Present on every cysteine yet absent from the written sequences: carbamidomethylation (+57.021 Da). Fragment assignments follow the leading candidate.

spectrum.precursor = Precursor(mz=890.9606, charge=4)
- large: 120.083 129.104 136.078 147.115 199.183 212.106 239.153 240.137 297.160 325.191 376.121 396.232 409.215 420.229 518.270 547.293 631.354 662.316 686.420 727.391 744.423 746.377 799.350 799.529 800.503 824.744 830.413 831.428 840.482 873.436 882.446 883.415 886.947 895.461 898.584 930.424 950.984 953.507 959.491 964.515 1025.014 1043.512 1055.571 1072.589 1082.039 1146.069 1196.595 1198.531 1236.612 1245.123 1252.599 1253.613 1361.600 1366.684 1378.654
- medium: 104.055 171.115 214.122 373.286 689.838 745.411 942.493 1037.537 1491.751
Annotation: 104.06 [Imm-M], 120.08 [Imm-F], 136.08 [Imm-Y], 147.12 [y1], 239.15 [b2-H2O], 240.14 [b2-NH3], 420.23 [b3], 689.84 [y12^2], 727.39 [b6-NH3], 746.38 [y13^2], 830.41 [y23^3], 831.43 [y15^2], 886.95 [y16-NH3^2], 895.46 [y16^2], 950.98 [y17-NH3^2], 959.49 [y17^2], 1025.01 [y18^2], 1043.51 [y9], 1055.57 [b9-NH3], 1072.59 [b9], 1082.04 [y19^2], 1146.07 [y21^2], 1196.60 [y22^2], 1236.61 [y23-NH3^2], 1245.12 [y23^2], 1378.65 [y12], 1491.75 [y13]
Candidate: QKYPNIITNPTGANMQQGIISTFLMHDSANKK (high, 90%)
Monoisotopic mass: 3559.7916 Da; Cleavages seen: 13 of 31; Protein match: Lipid II isoglutaminyl synthase (glutamine-hydrolyzing) subunit MurT (murT, A0AAW9K1L7); Location: 73-104; Taxon: Carnobacterium maltaromaticum

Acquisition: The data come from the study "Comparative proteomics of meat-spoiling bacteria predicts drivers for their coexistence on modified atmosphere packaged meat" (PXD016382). Recorded for this sample: material: bacterial cells; medium: meat simulation medium; time: exponential growth phase. Digestion: trypsin. The instrument in this experiment was Q Exactive HF-X; ions were fragmented by HCD.